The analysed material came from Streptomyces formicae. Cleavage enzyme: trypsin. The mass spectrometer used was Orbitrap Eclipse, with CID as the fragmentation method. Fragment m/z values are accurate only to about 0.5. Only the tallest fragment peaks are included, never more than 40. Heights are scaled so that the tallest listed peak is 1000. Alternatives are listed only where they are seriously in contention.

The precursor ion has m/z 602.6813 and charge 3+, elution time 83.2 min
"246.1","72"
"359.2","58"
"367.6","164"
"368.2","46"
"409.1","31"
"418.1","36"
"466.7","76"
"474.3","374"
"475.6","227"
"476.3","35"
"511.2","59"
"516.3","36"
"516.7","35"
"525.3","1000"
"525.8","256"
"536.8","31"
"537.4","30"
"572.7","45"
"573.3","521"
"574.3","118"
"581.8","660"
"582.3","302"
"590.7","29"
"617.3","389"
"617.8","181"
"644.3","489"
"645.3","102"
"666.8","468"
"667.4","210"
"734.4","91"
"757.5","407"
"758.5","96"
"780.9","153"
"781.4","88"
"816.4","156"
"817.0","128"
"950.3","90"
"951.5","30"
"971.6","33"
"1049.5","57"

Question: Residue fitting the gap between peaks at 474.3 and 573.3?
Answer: The residue matching the gap of 99.0 is valine (V), residue mass 99.1.

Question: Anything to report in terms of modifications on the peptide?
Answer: Yes, the peptide bears a TMTpro tag on the N-terminus.

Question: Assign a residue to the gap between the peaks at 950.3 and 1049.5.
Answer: Gap 99.2: valine (V), residue mass 99.1.

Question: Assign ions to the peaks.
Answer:
246.1,y2
359.2,y3
466.7,b7-H2O²⁺
474.3,y4
475.6,b7²⁺
516.3,b8-H2O²⁺
525.3,b8²⁺
536.8,y10²⁺
572.7,b9-H2O²⁺
573.3,y5
574.3,y5 iso1
581.8,b9²⁺
617.3,b10²⁺
644.3,y6
645.3,y6 iso1
666.8,b11²⁺
734.4,b5
757.5,y7
758.5,y7 iso1
780.9,b13²⁺
816.4,b14²⁺
950.3,b7
951.5,b7 iso1
971.6,y9
1049.5,b8

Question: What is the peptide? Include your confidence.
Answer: [+304.2071]-TATGVTDVLAVDLAR
Estimated probability: 0.99

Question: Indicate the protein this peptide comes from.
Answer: Tellurium resistance protein TerA (KY5_0837c, A0A291Q2Z3), residues 71 to 85.

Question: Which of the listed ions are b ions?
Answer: b5, b7, b8, b9, b10, b11, b13 and b14.